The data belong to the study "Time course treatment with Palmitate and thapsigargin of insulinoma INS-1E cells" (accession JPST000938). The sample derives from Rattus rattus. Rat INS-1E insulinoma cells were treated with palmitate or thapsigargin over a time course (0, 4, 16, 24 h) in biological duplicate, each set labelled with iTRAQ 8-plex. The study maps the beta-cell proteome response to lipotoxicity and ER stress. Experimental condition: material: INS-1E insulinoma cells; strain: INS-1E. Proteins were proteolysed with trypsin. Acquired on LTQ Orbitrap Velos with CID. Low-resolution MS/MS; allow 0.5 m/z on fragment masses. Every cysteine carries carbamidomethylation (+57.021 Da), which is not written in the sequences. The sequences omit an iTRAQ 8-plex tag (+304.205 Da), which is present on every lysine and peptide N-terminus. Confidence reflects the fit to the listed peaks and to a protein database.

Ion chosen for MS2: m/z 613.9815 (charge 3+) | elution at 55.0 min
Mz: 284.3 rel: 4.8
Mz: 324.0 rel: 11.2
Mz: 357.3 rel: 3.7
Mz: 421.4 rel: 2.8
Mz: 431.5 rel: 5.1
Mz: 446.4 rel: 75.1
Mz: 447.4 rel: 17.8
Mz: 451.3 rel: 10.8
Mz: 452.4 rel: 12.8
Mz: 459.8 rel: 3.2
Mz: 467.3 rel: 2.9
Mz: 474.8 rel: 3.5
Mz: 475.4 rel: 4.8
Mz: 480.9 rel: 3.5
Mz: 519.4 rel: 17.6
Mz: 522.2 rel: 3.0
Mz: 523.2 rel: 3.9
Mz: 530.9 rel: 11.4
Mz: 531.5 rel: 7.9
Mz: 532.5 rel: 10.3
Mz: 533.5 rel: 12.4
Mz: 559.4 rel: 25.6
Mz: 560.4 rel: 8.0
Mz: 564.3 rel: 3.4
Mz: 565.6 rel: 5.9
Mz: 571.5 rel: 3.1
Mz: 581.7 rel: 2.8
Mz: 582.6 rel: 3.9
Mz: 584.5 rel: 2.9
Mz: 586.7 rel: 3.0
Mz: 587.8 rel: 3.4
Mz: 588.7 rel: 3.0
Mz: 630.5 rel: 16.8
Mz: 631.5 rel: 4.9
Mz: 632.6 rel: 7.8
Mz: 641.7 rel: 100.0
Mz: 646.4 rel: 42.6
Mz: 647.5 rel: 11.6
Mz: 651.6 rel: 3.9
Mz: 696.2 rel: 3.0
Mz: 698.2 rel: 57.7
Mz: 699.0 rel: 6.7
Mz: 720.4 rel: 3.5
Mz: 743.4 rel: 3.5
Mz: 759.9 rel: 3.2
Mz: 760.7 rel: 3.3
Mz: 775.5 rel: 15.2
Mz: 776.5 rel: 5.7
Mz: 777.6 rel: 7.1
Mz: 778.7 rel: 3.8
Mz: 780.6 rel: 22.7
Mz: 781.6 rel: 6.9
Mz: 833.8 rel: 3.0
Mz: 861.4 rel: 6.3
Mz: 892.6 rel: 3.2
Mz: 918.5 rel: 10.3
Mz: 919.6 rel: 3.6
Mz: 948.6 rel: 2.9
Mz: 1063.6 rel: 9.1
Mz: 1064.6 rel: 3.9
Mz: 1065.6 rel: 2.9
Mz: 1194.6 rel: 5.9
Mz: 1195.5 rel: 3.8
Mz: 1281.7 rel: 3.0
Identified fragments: 446.4 y4, 559.4 y5, 630.5 y6, 777.6 y7, 892.6 y8, 530.9 y10^2+, 651.6 b4, 780.6 b5, 948.6 b7, 1063.6 b8, 1281.7 b10, 641.7 b10^2+, 698.2 b11^2+, 532.5 b3-18 or b8^2+, 447.4 y4 M+1, 560.4 y5 M+1, 631.5 y6 M+1, 778.7 y7 M+1, 781.6 b5 M+1, 1064.6 b8 M+1
Sequence: TSGTEPADFALPSSR
Conf.: near certain, 99%
Mods: only the fixed ones
Elemental formula: C72[13C]7H126N21[15N]O28
Calculated mass: 1838.9317 Da
Backbone bonds with an ion: 7 of 14
Stretches of unproven order: T1-T4, P6-A7, P12-R15